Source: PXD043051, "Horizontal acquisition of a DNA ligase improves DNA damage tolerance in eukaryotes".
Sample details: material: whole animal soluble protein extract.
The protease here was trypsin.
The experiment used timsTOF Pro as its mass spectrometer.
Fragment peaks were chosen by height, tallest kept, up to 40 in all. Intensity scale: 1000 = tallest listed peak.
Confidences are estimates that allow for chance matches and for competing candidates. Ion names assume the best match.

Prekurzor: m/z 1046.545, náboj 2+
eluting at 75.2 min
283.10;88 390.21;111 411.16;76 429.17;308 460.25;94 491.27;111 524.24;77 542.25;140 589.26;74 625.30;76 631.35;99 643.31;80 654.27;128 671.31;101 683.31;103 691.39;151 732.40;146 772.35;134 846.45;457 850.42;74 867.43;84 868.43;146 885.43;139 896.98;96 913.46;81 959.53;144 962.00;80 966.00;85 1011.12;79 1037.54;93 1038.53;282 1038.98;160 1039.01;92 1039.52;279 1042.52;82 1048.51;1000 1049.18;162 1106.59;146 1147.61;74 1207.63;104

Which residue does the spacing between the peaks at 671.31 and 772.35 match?
The observed gap, 101.04, agrees with the residue mass of threonine (T), 101.05.

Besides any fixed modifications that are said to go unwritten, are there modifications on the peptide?
No, none.

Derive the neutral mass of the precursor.
A neutral mass of 2091.075 Da follows from (m/z − 1.00728) × 2.

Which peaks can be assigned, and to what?
b3-NH3: 283.10
y3: 390.21
b4-H2O: 411.16
b4: 429.17
b5-H2O: 524.24
b5: 542.25
y5: 631.35
b6-NH3: 654.27
b6: 671.31
y6: 732.40
b7: 772.35
y7: 846.45
b8-H2O: 867.43
b8: 885.43
y15 2+: 896.98
y8: 959.53
prec-H2O 2+: 1037.54
y9: 1106.59
y10: 1207.63

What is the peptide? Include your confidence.
NGQEIETLTFLNTQLQSR (0.99)

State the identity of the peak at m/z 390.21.
mz=390.21; ion=y3; description=the last 3 residues (QSR), charge 1+

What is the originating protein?
Protein phosphatase 1 regulatory subunit 21 (XAT740_LOCUS42887, A0A815X194, Adineta ricciae), residues 206 to 223; number of other genes with the same peptide: 1.

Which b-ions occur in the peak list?
b4, b5, b6, b7 and b8.